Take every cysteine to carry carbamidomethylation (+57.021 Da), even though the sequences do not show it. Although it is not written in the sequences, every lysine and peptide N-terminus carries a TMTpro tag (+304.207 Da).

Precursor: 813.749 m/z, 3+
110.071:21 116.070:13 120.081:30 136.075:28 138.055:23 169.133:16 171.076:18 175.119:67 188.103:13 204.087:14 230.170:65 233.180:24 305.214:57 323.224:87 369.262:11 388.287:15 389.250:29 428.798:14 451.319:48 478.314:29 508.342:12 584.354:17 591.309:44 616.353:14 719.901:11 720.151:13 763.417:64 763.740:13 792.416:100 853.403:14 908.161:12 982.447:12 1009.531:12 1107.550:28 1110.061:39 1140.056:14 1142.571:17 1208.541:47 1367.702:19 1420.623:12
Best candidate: KFAM[+15.9949]EPEEFDSDTLR
Est. probability: 99%
Modifications: oxidation on M4 | Formula: C95[13C]14H169N21[15N]4O35S | Theoretical neutral mass: 2438.2285 Da | Protein's organism: Homo sapiens | Residues the ladder does not order: F2-A3, M4-E5, P6-E7, F9-D10, S11-D12, T13-L14
Explained peaks:
110.071 21 ?
116.070 13 ?
120.081 30 Imm-F
136.075 28 ?
138.055 23 ?
169.133 16 ?
171.076 18 ?
175.119 67 y1
188.103 13 ?
204.087 14 ?
230.170 65 ?
233.180 24 ?
305.214 57 tag ion
323.224 87 ?
369.262 11 b1^2+
388.287 15 ?
389.250 29 y3
428.798 14 ?
451.319 48 ?
478.314 29 b3^2+
508.342 12 ?
584.354 17 ?
591.309 44 y5
616.353 14 b5^2+
719.901 11 ?
720.151 13 ?
763.417 64 ?
763.740 13 ?
792.416 100 precursor-64^3+
853.403 14 y7
908.161 12 ?
982.447 12 y8
1009.531 12 ?
1107.550 28 ?
1110.061 39 ?
1140.056 14 ?
1142.571 17 ?
1208.541 47 y10
1367.702 19 ?
1420.623 12 y12-64

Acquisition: The biological source of the sample is Homo sapiens. The proteins underwent trypsin digestion. The measurements used Orbitrap Exploris 480 as the mass spectrometer and HCD for fragmentation.